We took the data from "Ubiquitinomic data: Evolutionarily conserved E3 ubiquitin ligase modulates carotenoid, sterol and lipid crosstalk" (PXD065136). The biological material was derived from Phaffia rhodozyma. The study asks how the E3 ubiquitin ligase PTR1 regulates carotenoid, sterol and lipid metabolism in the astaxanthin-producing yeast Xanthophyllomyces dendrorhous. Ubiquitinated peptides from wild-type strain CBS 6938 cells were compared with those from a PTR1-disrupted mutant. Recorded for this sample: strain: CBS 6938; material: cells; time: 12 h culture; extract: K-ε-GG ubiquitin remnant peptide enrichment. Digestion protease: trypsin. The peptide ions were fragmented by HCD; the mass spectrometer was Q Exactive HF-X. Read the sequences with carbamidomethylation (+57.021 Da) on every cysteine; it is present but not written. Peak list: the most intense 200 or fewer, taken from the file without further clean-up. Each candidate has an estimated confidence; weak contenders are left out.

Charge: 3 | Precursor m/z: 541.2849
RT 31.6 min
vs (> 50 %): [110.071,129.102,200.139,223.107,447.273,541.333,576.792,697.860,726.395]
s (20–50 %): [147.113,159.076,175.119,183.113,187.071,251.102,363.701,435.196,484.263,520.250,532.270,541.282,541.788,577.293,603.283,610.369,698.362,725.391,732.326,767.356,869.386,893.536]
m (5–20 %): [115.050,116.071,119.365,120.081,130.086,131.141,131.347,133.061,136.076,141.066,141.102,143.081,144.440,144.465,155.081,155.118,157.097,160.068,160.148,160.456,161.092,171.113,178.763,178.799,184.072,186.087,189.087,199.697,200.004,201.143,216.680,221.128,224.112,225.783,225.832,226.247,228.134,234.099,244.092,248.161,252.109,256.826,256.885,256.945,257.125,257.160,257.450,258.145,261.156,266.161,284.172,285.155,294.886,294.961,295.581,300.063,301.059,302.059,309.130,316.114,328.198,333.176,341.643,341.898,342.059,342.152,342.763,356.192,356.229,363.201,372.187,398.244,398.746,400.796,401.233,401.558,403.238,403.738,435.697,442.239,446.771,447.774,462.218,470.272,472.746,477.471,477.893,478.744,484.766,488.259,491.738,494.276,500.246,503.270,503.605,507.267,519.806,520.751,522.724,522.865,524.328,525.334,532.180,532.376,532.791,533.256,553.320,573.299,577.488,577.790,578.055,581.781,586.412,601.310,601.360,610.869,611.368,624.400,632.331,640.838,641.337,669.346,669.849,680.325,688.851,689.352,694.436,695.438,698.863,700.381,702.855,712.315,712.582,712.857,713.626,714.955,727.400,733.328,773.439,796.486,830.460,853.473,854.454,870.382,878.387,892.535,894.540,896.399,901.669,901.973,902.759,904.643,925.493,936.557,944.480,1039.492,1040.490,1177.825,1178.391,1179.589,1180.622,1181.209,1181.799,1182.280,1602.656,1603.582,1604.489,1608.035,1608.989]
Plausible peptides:
  NIK[GG]LGIHEDAQNR (prob. 0.99)
Theoretical neutral mass: 1620.8332 Da
Intensity explained: 26%
Bonds covered: 10 of 12
Source protein: Heat shock protein 90 (A0A0F7SUB3)
Order not fixed by the main ion series: A10-N12
Identified fragments: imm H 110.071 | y1 175.119 | a2 200.139 | a2 13C 201.143 | b2 228.134 | internal EDA 316.114 | y7++ 435.196 | y7++ 13C 435.697 | b3 470.272 | y4 488.259 | y8++ 491.738 | y12+++ 503.270 | y12+++ 13C 503.605 | y9++ 520.250 | y9++ 13C 520.751 | precursor+++ 541.282 | y10++ 576.792 | y10++ 13C 577.293 | y10++ 13C2 577.790 | y5 603.283 | y11-H2O++ 688.851 | y11-NH3++ 689.352 | y11++ 697.860 | y11++ 13C 698.362 | y11++ 13C2 698.863 | y6 732.326 | y6 13C 733.328 | y7 869.386 | y7 13C 870.382 | y9 1039.492 | y9 13C 1040.490